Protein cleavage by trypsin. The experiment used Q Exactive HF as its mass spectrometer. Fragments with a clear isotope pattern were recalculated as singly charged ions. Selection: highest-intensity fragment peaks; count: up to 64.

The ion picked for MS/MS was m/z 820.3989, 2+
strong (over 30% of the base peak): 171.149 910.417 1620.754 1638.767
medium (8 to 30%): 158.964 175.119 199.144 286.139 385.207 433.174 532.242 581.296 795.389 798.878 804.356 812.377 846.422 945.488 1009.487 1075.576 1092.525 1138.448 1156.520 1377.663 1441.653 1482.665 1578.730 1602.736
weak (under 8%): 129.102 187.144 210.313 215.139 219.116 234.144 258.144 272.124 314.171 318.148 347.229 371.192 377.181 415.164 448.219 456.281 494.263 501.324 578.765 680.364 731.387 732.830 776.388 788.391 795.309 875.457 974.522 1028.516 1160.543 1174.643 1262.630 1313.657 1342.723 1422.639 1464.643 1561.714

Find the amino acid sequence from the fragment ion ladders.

Precursor m/z = 820.3989, charge = 2+, neutral mass = 1638.783 Da.

y ladder as read from the C-terminus, with water plus a proton (19.018) as the base:
y2 234.144: +215.126 = maybe K + S; order not shown
y3 347.229: +113.085 = L/I
y4 494.263: +147.034 = M(+15.99)
y5 581.296: +87.033 = S
y6 680.364: +99.068 = V
y7 795.389: +115.025 = D
y8 910.417: +115.028 = D
y9 1009.487: +99.070 = V
y10 1156.520: +147.033 = M(+15.99)
y? 1441.653: +285.133 = maybe E + R, or V + W; order not shown
Taking the last y ion from MH+ leaves 198.14 = tentatively V + V

The b ions, taken from the N-terminus, build up from a proton (1.007):
b2 199.144: +198.137 = tentatively V + V
b3 314.171: +115.027 = D
b4 371.192: +57.021 = G

The complement of y 1156.520 lies 113.09 from b 371.192: L/I

Putting the steps together: (198.137 Da)DGLM[+15.9949]VDDVSM[+15.9949]L(215.126 Da). This is not a full sequence. Mass does not tell L from I, so L stands for either.

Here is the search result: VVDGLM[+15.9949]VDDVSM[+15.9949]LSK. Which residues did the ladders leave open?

VV accounts for the 198.137 gap (calc. 198.137).
SK accounts for the 215.126 gap (calc. 215.127).
Calculated mass 1638.784 Da; observed 1638.783 Da.

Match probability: 99%
Fragment matches: y2 at 234.14, y3 at 347.23, y4 at 494.26, y5 at 581.30, y6 at 680.36, y7 at 795.39, y8 at 910.42, y9 at 1009.49, y10 at 1156.52, y10^2+ at 578.77, y13 at 1441.65, b2 at 199.14, b3 at 314.17, b4 at 371.19, y1-18 at 129.10, y8-64 at 846.42, y9-64 at 945.49, y10-64 at 1092.53, y12-64 at 1262.63, y13-64 at 1377.66, a2 at 171.15, int. VDG at 272.12, int. DGL at 286.14, int. GLM[+15.9949] at 318.15, int. VDGL at 385.21, int. DGLM[+15.9949] at 433.17